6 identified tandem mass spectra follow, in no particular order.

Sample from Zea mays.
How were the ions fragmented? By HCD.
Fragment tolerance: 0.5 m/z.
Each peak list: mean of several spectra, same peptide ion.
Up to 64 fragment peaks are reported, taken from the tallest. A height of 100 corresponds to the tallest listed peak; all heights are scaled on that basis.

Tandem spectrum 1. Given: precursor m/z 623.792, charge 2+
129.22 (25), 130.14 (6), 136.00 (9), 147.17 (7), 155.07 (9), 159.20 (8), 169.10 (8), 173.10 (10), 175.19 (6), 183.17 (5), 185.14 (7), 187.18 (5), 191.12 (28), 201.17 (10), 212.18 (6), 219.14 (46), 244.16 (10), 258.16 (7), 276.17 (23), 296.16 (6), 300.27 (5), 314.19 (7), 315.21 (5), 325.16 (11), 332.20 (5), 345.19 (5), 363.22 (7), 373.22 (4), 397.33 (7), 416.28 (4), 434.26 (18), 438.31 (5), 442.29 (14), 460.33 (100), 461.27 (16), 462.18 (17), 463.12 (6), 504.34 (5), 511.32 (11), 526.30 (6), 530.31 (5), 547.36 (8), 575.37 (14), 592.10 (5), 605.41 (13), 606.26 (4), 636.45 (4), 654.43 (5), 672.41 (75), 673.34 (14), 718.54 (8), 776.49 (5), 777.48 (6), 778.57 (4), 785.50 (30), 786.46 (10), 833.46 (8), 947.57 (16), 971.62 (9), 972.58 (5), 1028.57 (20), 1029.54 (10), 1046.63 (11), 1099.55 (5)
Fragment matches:
129.22 → y1-H2O
147.17 → y1
159.20 → imm(W)
191.12 → a2
201.17 → b2-H2O
219.14 → b2
276.17 → b3 or y2
345.19 → y3-H2O
363.22 → y3
434.26 → a4
442.29 → y4-H2O
460.33 → y4
461.27 → y4 13C
462.18 → b4
463.12 → b4 13C
547.36 → a5
575.37 → y5 or b5
672.41 → y6
673.34 → y6 13C
785.50 → y7
786.46 → y7 13C
971.62 → y8
972.58 → y8 13C
1028.57 → y9
1029.54 → y9 13C
1099.55 → y10
Peptide: M(ox)AGWLPDPSEK, probability 0.99
Calculated monoisotopic mass: 1245.5700 Da

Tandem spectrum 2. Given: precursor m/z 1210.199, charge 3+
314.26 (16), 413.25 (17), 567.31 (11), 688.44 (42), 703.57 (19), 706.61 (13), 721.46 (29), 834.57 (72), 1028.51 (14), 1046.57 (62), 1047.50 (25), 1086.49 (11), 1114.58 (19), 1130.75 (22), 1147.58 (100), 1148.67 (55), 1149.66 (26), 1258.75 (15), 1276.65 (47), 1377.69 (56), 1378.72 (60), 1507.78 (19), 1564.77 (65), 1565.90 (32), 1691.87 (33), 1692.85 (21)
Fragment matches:
413.25 → y4-NH3
567.31 → b6-NH3
703.57 → b7-H2O
721.46 → b7
834.57 → b8
1028.51 → y10-H2O
1046.57 → y10
1047.50 → y10 13C
1130.75 → b11
1147.58 → y11
1148.67 → y11 13C
1258.75 → y12-H2O
1276.65 → y12
1377.69 → y13
1378.72 → b13
1564.77 → b15
1565.90 → b15 13C
1691.87 → y17
1692.85 → y17 13C
Peptide: QADVVAHLPAQTM(ox)ADDEEGAGETETETEAEGSPAR, probability 0.90
Calculated monoisotopic mass: 3627.5755 Da

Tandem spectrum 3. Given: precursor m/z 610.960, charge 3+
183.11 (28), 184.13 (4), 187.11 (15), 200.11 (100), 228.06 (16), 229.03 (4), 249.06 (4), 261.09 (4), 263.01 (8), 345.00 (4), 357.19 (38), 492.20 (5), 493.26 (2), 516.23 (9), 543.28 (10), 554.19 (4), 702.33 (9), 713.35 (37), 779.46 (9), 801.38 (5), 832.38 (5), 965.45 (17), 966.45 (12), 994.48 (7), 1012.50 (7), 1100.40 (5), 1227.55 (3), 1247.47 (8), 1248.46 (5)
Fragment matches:
200.11 → a2
228.06 → b2
357.19 → y3
543.28 → y5
702.33 → b7-NH3
779.46 → y7
965.45 → y9
966.45 → y9 13C
Peptide: NIFDDGGFGEVHADPIK, probability 0.90
Calculated monoisotopic mass: 1829.8584 Da

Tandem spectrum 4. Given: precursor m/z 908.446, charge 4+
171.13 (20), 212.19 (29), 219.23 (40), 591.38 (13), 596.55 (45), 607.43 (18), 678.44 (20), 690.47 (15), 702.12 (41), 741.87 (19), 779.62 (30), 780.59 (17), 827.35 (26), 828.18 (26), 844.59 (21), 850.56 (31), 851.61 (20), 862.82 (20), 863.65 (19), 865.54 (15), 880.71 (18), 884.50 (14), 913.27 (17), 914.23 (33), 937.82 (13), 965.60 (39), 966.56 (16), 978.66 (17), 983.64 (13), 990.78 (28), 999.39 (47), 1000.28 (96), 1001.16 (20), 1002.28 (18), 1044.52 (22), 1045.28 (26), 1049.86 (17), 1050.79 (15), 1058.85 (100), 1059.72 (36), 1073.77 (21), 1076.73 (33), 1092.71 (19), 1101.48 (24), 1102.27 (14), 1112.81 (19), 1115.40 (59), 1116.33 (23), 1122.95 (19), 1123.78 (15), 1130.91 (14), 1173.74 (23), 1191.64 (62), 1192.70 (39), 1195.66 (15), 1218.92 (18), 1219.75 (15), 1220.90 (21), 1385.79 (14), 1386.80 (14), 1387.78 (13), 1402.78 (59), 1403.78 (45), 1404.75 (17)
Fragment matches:
171.13 → b2
596.55 → y11^2
607.43 → y5
678.44 → y6
702.12 → y13^2
779.62 → y7
780.59 → y7 13C
850.56 → y8
851.61 → y8 13C
884.50 → b17^2
965.60 → y9
966.56 → y9 13C
1058.85 → b20^2 or y29^3
1112.81 → y20^2
1115.40 → b21^2
1130.91 → y31^3
1191.64 → y11
1192.70 → y11 13C
1195.66 → b12
1218.92 → y22^2
1220.90 → b23^2
1385.79 → y13-NH3
1386.80 → y13-NH3 13C
1402.78 → y13
1403.78 → y13 13C
Peptide: LGADTTGSLHLEPDGRFPNHIPNPEDATAMSLTR, probability 0.90
Calculated monoisotopic mass: 3629.7533 Da

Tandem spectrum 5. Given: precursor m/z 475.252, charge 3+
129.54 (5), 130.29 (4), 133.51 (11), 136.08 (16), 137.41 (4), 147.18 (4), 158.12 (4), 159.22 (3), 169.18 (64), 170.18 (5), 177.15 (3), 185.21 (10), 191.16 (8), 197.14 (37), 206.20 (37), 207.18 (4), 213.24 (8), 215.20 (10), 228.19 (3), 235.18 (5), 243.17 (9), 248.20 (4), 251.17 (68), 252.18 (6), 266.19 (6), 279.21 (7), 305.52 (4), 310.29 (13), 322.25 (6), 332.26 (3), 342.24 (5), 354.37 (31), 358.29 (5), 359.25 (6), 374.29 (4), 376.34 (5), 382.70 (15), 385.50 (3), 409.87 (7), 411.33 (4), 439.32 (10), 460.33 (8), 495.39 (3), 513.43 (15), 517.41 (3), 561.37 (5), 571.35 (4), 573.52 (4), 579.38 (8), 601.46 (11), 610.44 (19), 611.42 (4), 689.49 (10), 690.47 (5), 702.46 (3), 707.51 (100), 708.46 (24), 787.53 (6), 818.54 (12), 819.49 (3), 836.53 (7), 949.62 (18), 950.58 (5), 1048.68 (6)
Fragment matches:
147.18 → y1
248.20 → y2
251.17 → a2
279.21 → b2
354.37 → y6^2
382.70 → y10^3
495.39 → y4-H2O
513.43 → y4
573.52 → y10^2
610.44 → y5
611.42 → y5 13C
689.49 → y6-H2O or a6
707.51 → y6
708.46 → y6 13C
818.54 → y7-H2O
819.49 → y7-H2O 13C
836.53 → y7
949.62 → y8
950.58 → y8 13C
Peptide: MFPVLEPPHQTK, probability 0.99
Calculated monoisotopic mass: 1422.7330 Da

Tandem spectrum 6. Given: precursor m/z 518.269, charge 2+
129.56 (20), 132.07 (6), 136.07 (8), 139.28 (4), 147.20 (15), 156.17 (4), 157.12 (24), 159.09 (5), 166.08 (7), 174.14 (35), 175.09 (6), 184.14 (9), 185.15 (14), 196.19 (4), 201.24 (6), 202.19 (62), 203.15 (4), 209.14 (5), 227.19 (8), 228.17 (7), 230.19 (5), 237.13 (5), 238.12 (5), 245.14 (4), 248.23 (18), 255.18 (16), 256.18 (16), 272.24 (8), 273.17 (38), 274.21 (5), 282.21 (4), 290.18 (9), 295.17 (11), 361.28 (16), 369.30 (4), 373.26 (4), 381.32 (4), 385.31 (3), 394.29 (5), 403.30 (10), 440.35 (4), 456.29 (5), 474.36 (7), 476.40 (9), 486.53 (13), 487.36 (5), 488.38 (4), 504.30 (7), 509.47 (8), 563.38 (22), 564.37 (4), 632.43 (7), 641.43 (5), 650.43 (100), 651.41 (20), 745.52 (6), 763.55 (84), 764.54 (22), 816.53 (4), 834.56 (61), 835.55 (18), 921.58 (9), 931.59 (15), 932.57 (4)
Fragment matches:
147.20 → y1
174.14 → a2
184.14 → b2-H2O
185.15 → b2-NH3
202.19 → b2
230.19 → y2-H2O
245.14 → a3
248.23 → y2
255.18 → b3-H2O
273.17 → b3
282.21 → y5^2
361.28 → y3
369.30 → b4-NH3
456.29 → b5-NH3
476.40 → y4
509.47 → precursor-H2O^2
563.38 → y5
564.37 → y5 13C
632.43 → y6-H2O
650.43 → y6
651.41 → y6 13C
745.52 → y7-H2O
763.55 → y7
764.54 → y7 13C
816.53 → y8-H2O
834.56 → y8
835.55 → y8 13C
921.58 → y9
Peptide: NSALSSDLTK, probability 0.99
Calculated monoisotopic mass: 1034.5244 Da